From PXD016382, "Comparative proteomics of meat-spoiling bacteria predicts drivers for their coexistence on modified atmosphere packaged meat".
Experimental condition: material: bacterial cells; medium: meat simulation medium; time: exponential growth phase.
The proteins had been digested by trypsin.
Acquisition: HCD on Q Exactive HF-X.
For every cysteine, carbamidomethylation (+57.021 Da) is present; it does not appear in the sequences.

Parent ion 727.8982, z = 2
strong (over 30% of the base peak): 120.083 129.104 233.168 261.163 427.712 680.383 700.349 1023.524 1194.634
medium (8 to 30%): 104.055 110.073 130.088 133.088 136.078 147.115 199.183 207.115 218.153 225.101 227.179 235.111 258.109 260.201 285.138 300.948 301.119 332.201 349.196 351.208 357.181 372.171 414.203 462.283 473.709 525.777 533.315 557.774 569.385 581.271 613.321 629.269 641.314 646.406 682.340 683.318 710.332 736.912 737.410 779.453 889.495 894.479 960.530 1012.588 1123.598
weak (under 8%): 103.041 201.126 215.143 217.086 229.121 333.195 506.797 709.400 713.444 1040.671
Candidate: FIAYANELALMAK (very high)
Modified residues: none
Chemical formula: C68H107N15O18S
Calculated mass: 1453.7639 Da
Intensity explained: 47%
Measured neutral mass: 1453.782 Da
Order not fixed by the main ion series: F1-I2, N6-E7
Ion assignments: immonium M at 104.055, immonium F at 120.083, y1-H2O+ at 129.104, y1-NH3+ at 130.088, immonium Y at 136.078, y1+ at 147.115, y2-NH3+ at 201.126, int(AY-CO) at 207.115, y2+ at 218.153, a2+ at 233.168, int(AY) at 235.111, b2+ at 261.163, b3+ at 332.201, y3+ at 349.196, int(NEL) at 357.181, y4+ at 462.283, y5+ at 533.315, y6+ at 646.406, y8+ at 889.495, y9+ at 960.530, y10+ at 1123.598, y11+ at 1194.634